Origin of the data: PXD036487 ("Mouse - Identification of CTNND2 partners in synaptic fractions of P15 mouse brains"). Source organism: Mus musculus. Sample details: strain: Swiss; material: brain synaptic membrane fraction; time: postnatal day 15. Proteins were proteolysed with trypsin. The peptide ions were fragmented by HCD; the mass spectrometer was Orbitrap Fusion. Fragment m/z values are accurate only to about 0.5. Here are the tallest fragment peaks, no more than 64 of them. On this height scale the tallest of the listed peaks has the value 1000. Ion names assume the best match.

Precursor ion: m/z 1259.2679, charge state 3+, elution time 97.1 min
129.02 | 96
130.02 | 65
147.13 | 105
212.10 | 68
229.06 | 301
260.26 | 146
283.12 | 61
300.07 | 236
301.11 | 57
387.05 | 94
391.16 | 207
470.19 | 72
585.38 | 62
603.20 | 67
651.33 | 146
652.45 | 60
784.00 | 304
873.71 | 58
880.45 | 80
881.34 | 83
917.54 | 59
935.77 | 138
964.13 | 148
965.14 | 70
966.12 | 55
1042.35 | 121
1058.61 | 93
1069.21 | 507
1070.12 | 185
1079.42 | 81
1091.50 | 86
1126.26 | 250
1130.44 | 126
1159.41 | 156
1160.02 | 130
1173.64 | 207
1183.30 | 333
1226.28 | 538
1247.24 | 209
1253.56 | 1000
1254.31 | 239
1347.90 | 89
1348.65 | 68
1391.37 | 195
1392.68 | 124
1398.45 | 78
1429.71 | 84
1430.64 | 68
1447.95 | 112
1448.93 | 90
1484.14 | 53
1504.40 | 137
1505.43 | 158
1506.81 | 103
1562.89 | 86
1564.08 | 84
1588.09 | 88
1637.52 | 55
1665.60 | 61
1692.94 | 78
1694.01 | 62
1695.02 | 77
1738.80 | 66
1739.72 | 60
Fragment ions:
y1 147.13
y2 260.26
y3 391.16
y5 651.33
y7 880.45
y12 1429.71
y13^2+ 784.00
y17^2+ 964.13
y19^2+ 1069.21
y20^2+ 1126.26
y22^2+ 1226.28
y25^2+ 1391.37
y30^2+ 1695.02
y30^3+ 1130.44
y31^2+ 1738.80
y31^3+ 1159.41
b2 229.06
b3 300.07
b4 387.05
b6 603.20
b8 881.34
b29^2+ 1562.89
b29^3+ 1042.35
b31^2+ 1692.94
y1-H2O 129.02
b2-NH3 212.10
b3-NH3 283.12
b5-H2O 470.19
b22^2+ or y21-H2O^2+ 1173.64
y24^2+ or b25^2+ 1347.90
y26^2+ or b27^2+ 1447.95
y27^2+ or b28^2+ 1505.43
y5 13C 652.45
y12 13C 1430.64
Peptide: NNASTDYDLSDKSINPLGGFVHYGEVTNDFIMLK with an M+1 precursor [likely, 80%] or NNASTDYDLSDKSIN(+0.98)PLGGFVHYGEVTNDFIMLK [long shot, 10%]
Neutral mass: 3774.782 Da (M+1 peak)